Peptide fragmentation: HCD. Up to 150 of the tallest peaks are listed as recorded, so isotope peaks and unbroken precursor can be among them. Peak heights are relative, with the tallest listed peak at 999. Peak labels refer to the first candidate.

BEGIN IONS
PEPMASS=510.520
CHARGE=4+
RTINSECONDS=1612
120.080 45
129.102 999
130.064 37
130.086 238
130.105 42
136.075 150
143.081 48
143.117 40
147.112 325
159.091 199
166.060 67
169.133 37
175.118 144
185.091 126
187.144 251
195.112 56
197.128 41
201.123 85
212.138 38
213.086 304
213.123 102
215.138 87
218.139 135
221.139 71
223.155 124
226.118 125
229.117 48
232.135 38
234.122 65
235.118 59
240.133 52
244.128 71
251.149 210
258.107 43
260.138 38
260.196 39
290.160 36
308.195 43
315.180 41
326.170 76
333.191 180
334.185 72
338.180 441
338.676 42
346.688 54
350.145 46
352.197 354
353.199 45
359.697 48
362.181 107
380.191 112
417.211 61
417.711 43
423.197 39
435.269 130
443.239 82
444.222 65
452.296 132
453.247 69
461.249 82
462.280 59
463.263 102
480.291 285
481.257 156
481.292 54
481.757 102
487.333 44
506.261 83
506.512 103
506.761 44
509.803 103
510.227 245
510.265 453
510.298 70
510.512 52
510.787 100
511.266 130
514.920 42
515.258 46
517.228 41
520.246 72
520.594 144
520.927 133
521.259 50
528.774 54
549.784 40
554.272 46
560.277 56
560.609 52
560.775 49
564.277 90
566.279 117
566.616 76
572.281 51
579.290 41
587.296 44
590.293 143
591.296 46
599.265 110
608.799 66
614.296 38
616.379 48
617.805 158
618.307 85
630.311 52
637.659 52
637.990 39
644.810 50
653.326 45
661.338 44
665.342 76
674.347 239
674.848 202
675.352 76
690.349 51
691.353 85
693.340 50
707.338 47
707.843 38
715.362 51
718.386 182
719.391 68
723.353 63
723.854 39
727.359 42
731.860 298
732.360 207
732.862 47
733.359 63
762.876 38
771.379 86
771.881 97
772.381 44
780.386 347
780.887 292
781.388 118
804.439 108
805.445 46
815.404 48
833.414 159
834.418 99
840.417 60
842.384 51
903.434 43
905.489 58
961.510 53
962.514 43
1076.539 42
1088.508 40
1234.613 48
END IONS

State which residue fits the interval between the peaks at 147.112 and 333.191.
Here the gap is 186.079, a match for tryptophan (W) with its residue mass of 186.079.

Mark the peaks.
y1	147.11
y2	333.19
y3	461.25
y4	590.29
y5	718.39
y5 2+	359.70
y5 3+	240.13
y6	833.41
y6 2+	417.21
y7	961.51
y7 2+	481.26
y8	1076.54
y10	1234.61
y10 2+	617.81
y11 2+	674.35
y12 2+	731.86
y13 2+	780.39
y13 3+	520.59
y14 3+	566.28
y16 3+	637.66
b4	480.29
b6 2+	346.69
b12 2+	661.34
y1-H2O	129.10
y1-NH3	130.09
y2-H2O	315.18
y3-H2O	443.24
y3-NH3	444.22
y4-H2O	572.28
y6-H2O	815.40
y10-H2O 2+	608.80
y11-H2O 2+	665.34
y12-NH3 2+	723.35
y13-H2O 2+	771.38
b2-H2O	212.14
b2-NH3	213.12
b4-H2O	462.28
b4-NH3	463.26
b4-NH3 2+	232.14
a4	452.30
precursor-NH3 4+	506.26
int PD-CO	185.09
int TL-CO	187.14
int TL-H2O	197.13
int DL-CO	201.12
int PD	213.09
int TL	215.14
int LH-CO	223.16
int DL	229.12
int HP	235.12
int DK	244.13
int LH	251.15
int EQ	258.11
int PDL	326.17
int TLH-H2O	334.19
int HPD	350.15
int TLH	352.20
int PDLGTD	599.27
imm. W	159.09
y1-H2O isotope	130.11
int TLH isotope	353.20
y6 2+ isotope	417.71
b4 isotope	481.29
y7 2+ isotope	481.76
precursor-NH3 4+ isotope	506.51
precursor-NH3 4+ 2nd isotope	506.76
y13 3+ isotope	520.93
y13 3+ 2nd isotope	521.26
y14 3+ isotope	566.62
y4 isotope	591.30
y10 2+ isotope	618.31
y16 3+ isotope	637.99
y11 2+ isotope	674.85
y11 2+ 2nd isotope	675.35
y5 isotope	719.39
y12-NH3 2+ isotope	723.85
y12 2+ isotope	732.36
y12 2+ 2nd isotope	732.86
y12 2+ 3rd isotope	733.36
y13-H2O 2+ isotope	771.88
y13-H2O 2+ 2nd isotope	772.38
y13 2+ isotope	780.89
y13 2+ 2nd isotope	781.39
y6 isotope	834.42
y7 isotope	962.51

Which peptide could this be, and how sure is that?
KTLHPDLGTDKDKEQWK (0.99)

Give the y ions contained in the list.
y1, y2, y3, y4, y5, y6, y7, y8, y10, y11, y12, y13, y14 and y16.

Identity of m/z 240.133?
Ion y5 3+ is the peak at m/z 240.133: the last 5 residues (KEQWK), charge 3+.

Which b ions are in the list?
b4, b6 and b12.

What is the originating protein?
L-lactate dehydrogenase A chain (LDHA, P00338), residues 212 to 228.